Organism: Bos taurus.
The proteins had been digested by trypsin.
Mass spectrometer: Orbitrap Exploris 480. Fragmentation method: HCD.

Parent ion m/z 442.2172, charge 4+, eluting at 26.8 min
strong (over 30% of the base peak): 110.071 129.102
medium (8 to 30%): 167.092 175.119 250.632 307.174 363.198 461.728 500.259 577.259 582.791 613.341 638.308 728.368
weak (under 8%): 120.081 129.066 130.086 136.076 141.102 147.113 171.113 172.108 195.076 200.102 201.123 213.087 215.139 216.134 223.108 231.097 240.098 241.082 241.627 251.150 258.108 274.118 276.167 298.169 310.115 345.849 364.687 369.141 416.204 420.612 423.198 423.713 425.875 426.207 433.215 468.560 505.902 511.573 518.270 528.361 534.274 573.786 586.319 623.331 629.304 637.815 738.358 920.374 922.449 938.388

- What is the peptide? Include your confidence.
  SKEEQELH(+57.02)DIHSTR (90%)

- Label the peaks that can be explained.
  imm(H) 110.071
y(1) 175.119
b(2) 216.134
internal-EQ-H2O 240.098
y(4)-H2O++ 241.627
y(4)++ 250.632
internal-IH 251.150
internal-EQ 258.108
y(2) 276.167
y(5)-H2O++ 298.169
y(5)++ 307.174
internal-H(+57.02)D 310.115
y(8)+++ 345.849
y(3) 363.198
y(6)++ 364.687
internal-LH(+57.02)D 423.198
y(7)++ 461.728
b(11)+++ 468.560
y(4) 500.259
y(8)++ 518.270
y(9)-H2O++ 573.786
b(9)++ 577.259
y(9)++ 582.791
y(5) 613.341
y(10)-H2O++ 637.815
y(10)-NH3++ 638.308
y(6) 728.368
y(7) 922.449

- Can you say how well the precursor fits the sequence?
  The calculated m/z comes out at 442.2170, for an error of +0.3 ppm.